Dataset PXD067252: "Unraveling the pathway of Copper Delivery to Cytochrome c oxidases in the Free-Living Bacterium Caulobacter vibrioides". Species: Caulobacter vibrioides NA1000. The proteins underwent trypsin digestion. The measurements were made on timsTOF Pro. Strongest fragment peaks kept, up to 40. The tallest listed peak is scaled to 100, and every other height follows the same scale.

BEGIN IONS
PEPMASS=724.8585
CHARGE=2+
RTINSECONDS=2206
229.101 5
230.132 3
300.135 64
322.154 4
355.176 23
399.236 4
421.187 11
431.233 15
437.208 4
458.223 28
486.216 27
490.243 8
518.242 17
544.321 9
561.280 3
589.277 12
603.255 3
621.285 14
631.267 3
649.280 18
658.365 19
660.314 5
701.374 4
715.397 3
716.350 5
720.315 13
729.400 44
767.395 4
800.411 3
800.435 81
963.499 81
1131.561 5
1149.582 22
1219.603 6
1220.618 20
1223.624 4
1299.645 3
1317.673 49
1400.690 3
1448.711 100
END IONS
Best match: MPAWYAANIANAR (0.99)
Modifications: none
Theoretical neutral mass: 1447.7031 Da
Explained intensity: 91%
Cleavages seen: 9 of 12
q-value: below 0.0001
Protein: Conserved hypothetical cytosolic protein (CCNA_01109, A0A0H3C8N6)
Residues whose order the peaks leave open: A10-R13
Labelled peaks: y4 = 431.23, y5 +I = 544.32, y6 +N = 658.37, y7 +A = 729.40, y8 +A = 800.44, y9 +Y = 963.50, y10 +W = 1149.58, y11 +A = 1220.62, y12 +P = 1317.67, b2 +MP = 229.10, b3 +A = 300.14, b4 +W = 486.22, b5 +Y = 649.28, b6 +A = 720.32, b5-H2O = 631.27, a4 = 458.22, a5 = 621.29, precursor-NH3 2+ = 716.35, precursor = 1448.71, internal PAW = 355.18, internal AWY = 421.19, internal PAWY = 518.24, internal PAWYA = 589.28, internal PAWYAA = 660.31